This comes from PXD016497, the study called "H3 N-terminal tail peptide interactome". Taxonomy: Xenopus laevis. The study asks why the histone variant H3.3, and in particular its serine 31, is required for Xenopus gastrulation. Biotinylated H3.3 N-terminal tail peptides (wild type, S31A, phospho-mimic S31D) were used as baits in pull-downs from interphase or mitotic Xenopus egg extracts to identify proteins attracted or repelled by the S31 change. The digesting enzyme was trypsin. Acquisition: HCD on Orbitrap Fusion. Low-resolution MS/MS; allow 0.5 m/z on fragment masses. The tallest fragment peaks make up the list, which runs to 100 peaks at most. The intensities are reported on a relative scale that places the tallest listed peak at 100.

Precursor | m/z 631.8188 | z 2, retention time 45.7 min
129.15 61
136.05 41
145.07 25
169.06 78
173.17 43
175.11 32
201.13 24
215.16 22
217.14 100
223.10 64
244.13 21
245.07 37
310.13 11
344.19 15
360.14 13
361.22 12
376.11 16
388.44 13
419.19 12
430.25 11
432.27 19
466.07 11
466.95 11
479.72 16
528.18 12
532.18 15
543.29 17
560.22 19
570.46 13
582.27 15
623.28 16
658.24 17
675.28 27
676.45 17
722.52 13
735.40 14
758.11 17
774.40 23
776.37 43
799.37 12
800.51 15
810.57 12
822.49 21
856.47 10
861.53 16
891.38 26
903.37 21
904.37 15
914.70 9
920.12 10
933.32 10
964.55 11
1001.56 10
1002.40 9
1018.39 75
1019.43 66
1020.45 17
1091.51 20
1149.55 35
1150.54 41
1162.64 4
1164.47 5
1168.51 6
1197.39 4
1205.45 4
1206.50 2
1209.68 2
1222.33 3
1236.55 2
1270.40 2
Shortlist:
1. IMDEVDQALTK (prob. 0.99)
Modified residues: none
Elemental formula: C53H91N13O20S
Measured neutral mass: 1261.623 Da
Peak assignments: y3 (361.22), y4 (432.27), y5 (560.22), y6 (675.28), y7 (774.40), y8 (903.37), y9 (1018.39), y10 (1149.55), b2 (245.07), b3 (360.14), y3-NH3 (344.19), y5-NH3 (543.29), y6-NH3 (658.24), a2 (217.14), y8 isotope (904.37)